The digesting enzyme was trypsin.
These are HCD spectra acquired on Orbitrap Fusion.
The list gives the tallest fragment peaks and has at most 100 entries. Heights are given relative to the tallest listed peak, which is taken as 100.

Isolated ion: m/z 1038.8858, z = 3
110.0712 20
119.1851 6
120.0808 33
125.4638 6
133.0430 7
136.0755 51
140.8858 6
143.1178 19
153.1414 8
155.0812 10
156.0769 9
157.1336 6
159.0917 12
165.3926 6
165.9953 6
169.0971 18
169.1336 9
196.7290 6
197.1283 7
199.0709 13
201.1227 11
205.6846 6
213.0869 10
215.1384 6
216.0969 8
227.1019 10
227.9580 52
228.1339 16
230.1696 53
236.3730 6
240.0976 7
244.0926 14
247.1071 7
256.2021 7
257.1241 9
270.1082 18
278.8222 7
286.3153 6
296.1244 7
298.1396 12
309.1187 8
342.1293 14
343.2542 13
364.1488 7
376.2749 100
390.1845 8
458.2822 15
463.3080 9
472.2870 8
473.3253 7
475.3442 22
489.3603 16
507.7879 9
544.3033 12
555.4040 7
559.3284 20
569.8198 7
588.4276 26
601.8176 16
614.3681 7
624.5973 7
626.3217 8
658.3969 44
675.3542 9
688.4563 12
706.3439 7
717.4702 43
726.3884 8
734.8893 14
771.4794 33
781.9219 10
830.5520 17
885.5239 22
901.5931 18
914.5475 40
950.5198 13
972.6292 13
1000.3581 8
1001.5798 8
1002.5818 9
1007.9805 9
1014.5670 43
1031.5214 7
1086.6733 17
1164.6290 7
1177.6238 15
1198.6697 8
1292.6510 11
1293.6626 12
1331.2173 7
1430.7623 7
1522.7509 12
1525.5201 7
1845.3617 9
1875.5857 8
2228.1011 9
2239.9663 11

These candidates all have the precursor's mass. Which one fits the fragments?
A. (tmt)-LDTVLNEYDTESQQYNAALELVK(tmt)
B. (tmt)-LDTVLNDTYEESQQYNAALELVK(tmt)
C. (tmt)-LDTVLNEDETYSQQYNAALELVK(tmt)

(tmt)-LDTVLNEYDTESQQYNAALELVK(tmt), choice A. Matched ions (b and y): 18 for A, 15 for B and 16 for C.

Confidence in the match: 90%
Ion assignments: 376.2749 y1; 475.3442 y2; 588.4276 y3; 717.4702 y4; 830.5520 y5; 901.5931 y6; 972.6292 y7; 1086.6733 y8; 343.2542 b1; 458.2822 b2; 559.3284 b3; 658.3969 b4; 771.4794 b5; 885.5239 b6; 1014.5670 b7; 1177.6238 b8; 1292.6510 b9; 1522.7509 b11; 257.1241 NAA internal; 136.0755 immonium Y; 230.1696 whole tag; 1293.6626 b9 13C